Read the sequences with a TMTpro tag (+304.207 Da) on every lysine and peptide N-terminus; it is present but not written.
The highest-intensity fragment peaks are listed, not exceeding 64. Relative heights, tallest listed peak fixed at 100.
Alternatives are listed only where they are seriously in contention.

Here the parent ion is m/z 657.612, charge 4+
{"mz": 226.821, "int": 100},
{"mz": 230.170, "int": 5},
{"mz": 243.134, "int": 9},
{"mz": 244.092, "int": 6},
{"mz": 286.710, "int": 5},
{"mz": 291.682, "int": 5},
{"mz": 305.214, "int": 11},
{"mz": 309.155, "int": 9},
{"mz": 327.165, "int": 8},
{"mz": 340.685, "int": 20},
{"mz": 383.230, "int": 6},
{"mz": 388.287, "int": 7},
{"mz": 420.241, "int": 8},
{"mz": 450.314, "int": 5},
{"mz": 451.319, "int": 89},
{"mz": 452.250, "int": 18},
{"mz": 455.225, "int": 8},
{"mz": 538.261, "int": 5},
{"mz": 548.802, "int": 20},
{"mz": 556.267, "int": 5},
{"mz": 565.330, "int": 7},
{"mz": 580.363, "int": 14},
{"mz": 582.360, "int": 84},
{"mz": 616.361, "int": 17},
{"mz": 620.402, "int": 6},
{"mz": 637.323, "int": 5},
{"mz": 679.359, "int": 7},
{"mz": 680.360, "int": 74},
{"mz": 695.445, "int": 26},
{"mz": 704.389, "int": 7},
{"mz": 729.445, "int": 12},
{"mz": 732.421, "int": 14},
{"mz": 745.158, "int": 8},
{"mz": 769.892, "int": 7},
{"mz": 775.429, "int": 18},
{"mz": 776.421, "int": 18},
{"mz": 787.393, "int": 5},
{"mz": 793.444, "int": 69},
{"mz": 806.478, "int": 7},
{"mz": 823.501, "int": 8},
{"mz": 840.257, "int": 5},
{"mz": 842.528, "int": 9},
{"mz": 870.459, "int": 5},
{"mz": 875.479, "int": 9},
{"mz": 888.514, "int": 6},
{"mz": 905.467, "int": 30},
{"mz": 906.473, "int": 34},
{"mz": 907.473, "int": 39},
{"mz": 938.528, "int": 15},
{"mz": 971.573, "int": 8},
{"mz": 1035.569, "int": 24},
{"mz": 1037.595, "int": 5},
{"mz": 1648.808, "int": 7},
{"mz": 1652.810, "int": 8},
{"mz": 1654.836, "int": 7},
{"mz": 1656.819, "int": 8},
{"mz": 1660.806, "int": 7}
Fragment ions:
| m/z | ion |
|---|---|
| 451.32 | y1 +K |
| 582.36 | y2 +M |
| 291.68 | y2 2+ |
| 695.45 | y3 +L |
| 823.50 | y4 +Q |
| 938.53 | y5 +D |
| 1037.60 | y6 +V |
| 452.25 | b1 +M(+15.99) |
| 565.33 | b2 +L |
| 680.36 | b3 +D |
| 793.44 | b4 +I |
| 1035.57 | b6 +LE |
| 806.48 | y4-NH3 |
| 616.36 | b3-CH4SO |
| 729.45 | b4-CH4SO |
| 775.43 | b4-H2O |
| 842.53 | b5-CH4SO |
| 888.51 | b5-H2O |
| 971.57 | b6-CH4SO |
| 243.13 | int(LE) |
| 244.09 | int(DQ) |
| 309.16 | int(PTQ-H2O) |
| 327.17 | int(PTQ) |
| 455.23 | int(PTQQ) |
| 305.21 | tag ion |
ID: M(+15.99)LDILEPTQQTVDQLMK
Chance of being right: 0.99
Other candidates: nothing close
PTMs: oxidation on M1; Calculated mass: 2626.4207 Da; Cleavages seen: 11 of 16; Source protein: Small ribosomal subunit protein uS10 (rpsJ, Q6MJ14); Protein positions: 73-89; Neutral mass: 2626.419 Da; Order taken from the database: L5-E6, P7-T11

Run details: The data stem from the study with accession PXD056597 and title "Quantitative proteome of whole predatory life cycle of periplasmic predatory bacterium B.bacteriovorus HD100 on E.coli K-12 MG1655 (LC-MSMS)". Origin (species): Bdellovibrio bacteriovorus HD100. Experimental condition: strain: HD100 and K-12 MG1655; material: cell pellet; genotype: wild type; medium: Ca/HEPES buffer. Digestion: trypsin. MS used: Orbitrap Fusion Lumos.